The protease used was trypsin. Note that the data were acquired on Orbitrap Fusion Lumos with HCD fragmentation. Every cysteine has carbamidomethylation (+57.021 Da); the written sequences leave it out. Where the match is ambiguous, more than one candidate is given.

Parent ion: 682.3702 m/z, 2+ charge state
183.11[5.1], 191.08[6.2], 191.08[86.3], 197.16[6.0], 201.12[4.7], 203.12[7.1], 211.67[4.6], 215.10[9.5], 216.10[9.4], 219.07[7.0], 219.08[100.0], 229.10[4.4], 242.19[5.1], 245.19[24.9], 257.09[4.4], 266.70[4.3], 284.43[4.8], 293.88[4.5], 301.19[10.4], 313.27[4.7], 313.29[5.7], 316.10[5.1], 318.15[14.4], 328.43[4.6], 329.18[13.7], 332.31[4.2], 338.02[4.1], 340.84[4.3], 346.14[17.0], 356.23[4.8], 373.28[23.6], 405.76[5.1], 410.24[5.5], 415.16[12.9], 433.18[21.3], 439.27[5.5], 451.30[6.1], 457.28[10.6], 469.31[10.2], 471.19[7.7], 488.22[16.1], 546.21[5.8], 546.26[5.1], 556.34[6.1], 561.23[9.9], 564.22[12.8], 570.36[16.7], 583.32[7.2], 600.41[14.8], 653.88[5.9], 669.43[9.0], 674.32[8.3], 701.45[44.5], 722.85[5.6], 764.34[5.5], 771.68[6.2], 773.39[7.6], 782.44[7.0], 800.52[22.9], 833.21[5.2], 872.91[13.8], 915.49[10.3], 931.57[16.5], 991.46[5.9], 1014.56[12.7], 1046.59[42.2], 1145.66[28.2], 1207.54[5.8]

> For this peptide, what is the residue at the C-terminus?
The residue is leucine or isoleucine (L/I).

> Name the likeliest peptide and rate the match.
1) SMVDMVTGGLKLL (confident)

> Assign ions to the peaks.
183.11,internal VT-H2O
191.08,a_2
201.12,internal VT
215.10,internal VD
216.10,internal TGG
219.08,b_2
242.19,internal LK
245.19,y_2
318.15,b_3
329.18,internal TGGL
346.14,internal MVD
356.23,internal GGLK
373.28,y_3
415.16,b_4-H2O
433.18,b_4
457.28,y_9-H2O(2+)
546.21,b_5-H2O
564.22,b_5
600.41,y_6
701.45,y_7
800.52,y_8
931.57,y_9
991.46,b_10
1046.59,y_10
1145.66,y_11

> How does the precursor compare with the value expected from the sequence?
+0.6 ppm, based on a calculated m/z of 682.3698.